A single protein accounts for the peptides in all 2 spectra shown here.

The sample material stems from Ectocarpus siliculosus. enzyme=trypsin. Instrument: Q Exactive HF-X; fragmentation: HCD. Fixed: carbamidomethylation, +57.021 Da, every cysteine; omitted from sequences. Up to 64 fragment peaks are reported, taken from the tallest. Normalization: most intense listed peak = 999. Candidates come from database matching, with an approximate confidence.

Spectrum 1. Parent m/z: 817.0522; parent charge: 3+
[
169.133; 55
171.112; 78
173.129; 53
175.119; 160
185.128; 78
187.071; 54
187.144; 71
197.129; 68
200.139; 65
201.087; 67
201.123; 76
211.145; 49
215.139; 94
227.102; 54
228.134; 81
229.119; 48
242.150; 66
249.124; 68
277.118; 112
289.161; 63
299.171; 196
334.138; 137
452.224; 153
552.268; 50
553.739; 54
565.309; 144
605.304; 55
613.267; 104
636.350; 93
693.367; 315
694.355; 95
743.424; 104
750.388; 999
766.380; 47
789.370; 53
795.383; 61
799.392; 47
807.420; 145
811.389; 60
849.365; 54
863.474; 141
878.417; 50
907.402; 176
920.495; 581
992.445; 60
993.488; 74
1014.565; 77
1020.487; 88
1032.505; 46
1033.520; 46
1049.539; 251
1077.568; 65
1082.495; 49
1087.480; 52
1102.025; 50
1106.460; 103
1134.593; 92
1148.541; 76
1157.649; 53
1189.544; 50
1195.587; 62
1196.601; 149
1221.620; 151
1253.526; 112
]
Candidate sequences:
1. LTM[Oxidation]KDN[Deamidated]EAEGFFEGLGGAIYNR (prob. 0.95)
Fragment assignments:
y7 750.388
y9 920.495
y6 693.367
y10 1049.539
int LGGA 299.171
b17++ 907.402
y1 175.119
y3 452.224
y11 1196.601
y4 565.309
y8 863.474
int EGF 334.138
b11 1253.526
int FE 277.118
b10 1106.460
b2 215.139
y5 636.350
int GLG 228.134
int AI 185.128
int GL 171.112
a2 187.144
int FE-CO 249.124
b2-H2O 197.129
int EA 201.087
int GAI 242.150
y2 289.161
b5 605.304
int EG 187.071
b10++ 553.739
b7 849.365
b11-CH4SO 1189.544
y10-NH3 1032.505

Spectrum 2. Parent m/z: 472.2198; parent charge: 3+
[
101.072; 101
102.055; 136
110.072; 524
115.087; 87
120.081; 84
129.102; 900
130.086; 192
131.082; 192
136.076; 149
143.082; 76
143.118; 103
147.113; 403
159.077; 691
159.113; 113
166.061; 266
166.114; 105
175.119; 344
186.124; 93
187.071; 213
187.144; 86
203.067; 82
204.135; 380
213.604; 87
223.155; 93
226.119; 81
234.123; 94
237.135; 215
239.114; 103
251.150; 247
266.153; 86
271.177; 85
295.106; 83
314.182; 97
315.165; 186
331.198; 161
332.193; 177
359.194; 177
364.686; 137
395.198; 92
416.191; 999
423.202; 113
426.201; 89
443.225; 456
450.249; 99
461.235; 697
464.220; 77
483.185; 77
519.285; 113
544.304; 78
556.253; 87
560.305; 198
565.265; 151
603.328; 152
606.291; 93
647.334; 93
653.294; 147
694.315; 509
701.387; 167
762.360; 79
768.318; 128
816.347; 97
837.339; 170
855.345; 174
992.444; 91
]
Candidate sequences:
1. N[Deamidated]AVHTEDSVEQGK (prob. 0.98)
Fragment assignments:
y1-H2O 129.102
y4 461.235
a2 159.077
imm(H) 110.072
y4-H2O 443.225
y1 147.113
y2 204.135
int VH 237.135
b2 187.071
y5 560.305
y1-NH3 130.086
y3-NH3 315.165
y3 332.193
b8 855.345
b8-H2O 837.339
y10++ 565.265
b6 653.294
imm(E) 102.055
b7 768.318
b4 423.202
int HT 239.114
imm(Q) 101.072
y3-H2O 314.182
y2-H2O 186.124
y6 647.334
y11-NH3++ 606.291
y9 992.444
y10-H2O++ 556.253
int DS 203.067
y7 762.360
int HTED 483.185

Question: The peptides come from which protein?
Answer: Asn/thr-rich large protein family protein (Esi_0024_0055, D8LJ44).

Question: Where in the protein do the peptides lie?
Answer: NAVHTEDSVEQGK (174-186), LTMKDNEAEGFFEGLGGAIYNR (204-225).

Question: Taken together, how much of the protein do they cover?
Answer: 9% (35 of 381 residues).